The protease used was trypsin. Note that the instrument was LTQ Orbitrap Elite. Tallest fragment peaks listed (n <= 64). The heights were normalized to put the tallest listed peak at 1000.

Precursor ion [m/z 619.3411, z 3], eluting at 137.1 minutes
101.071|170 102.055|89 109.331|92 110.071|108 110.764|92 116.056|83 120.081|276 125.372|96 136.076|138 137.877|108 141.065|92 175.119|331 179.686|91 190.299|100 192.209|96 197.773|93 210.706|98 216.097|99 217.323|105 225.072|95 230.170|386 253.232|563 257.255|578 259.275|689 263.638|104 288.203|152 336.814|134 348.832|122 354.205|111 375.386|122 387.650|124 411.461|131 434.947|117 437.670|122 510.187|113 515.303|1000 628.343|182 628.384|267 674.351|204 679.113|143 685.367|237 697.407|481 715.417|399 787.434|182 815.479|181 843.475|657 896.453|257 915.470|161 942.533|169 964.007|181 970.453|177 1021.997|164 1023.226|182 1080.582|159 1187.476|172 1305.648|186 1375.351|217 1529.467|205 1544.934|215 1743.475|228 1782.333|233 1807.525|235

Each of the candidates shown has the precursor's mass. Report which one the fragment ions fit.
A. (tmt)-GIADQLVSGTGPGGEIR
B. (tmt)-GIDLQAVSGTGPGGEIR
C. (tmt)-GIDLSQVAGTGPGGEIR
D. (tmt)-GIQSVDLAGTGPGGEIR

The answer is C, (tmt)-GIDLSQVAGTGPGGEIR. The number of matched b and y ions is 4 for A, 6 for B, 9 for C and 5 for D.

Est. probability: 99%
Fragment annotation:
515.303	b3
843.475	b6
697.407	b5-H2O
715.417	b5
230.170	cleaved tag
175.119	y1
628.384	b4
896.453	y10-H2O
685.367	y7
628.343	y6
815.479	a6
101.071	imm(Q)
942.533	b7
288.203	y2
216.097	int. GTG
102.055	imm(E)